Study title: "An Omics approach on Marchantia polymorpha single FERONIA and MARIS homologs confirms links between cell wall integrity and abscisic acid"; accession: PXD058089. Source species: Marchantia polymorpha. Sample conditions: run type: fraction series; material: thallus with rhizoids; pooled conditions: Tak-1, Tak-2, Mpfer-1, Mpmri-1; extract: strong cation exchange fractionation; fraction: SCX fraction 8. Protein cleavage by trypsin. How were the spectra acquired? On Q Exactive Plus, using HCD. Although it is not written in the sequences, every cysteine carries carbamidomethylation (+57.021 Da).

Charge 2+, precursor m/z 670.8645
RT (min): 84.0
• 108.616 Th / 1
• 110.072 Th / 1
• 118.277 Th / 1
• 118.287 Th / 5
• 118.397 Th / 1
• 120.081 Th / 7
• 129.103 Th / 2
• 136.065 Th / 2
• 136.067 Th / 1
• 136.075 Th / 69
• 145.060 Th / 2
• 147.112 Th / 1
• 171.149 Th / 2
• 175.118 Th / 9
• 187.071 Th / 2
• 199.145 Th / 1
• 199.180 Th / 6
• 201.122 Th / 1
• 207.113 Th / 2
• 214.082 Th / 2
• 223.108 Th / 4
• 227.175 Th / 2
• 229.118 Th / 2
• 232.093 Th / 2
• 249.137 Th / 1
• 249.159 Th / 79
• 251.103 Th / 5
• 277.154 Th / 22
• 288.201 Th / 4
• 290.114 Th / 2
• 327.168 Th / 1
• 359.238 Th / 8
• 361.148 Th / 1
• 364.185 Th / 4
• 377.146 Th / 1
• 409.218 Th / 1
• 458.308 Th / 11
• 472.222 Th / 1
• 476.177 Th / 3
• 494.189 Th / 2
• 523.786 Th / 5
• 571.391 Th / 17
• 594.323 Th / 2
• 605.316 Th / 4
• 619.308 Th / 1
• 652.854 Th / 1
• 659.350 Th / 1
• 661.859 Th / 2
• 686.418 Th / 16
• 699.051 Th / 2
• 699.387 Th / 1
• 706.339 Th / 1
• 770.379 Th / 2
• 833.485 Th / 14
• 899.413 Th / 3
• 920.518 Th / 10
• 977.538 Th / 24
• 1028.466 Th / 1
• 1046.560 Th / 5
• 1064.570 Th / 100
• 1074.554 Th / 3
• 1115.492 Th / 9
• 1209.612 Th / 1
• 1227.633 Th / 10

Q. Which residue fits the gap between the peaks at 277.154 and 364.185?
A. The gap is 87.031, which matches serine (S), residue mass 87.032.

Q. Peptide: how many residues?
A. 12 residues long.

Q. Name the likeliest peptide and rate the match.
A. LYSGSFDIVALR
Conf.: 99%

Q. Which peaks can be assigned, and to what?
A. y1 (175.118), y2 (288.201), y3 (359.238), y4 (458.308), y5 (571.391), y6 (686.418), y7 (833.485), y8 (920.518), y9 (977.538), y10 (1064.570), y11 (1227.633), b2 (277.154), b3 (364.185), y10-18 (1046.560), y10-18^2 (523.786), y11-18 (1209.612), y11-18^2 (605.316), a2 (249.159), precursor-18^2 (661.859), int. SG (145.060), int. DI-28 (201.122), int. SGS-18 (214.082), int. YS-28 (223.108), int. DI (229.118), int. SGS (232.093), int. YS (251.103), imm F (120.081), imm Y (136.075)

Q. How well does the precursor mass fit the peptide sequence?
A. m/z calculated: 670.8641. Resulting error: +0.6 ppm.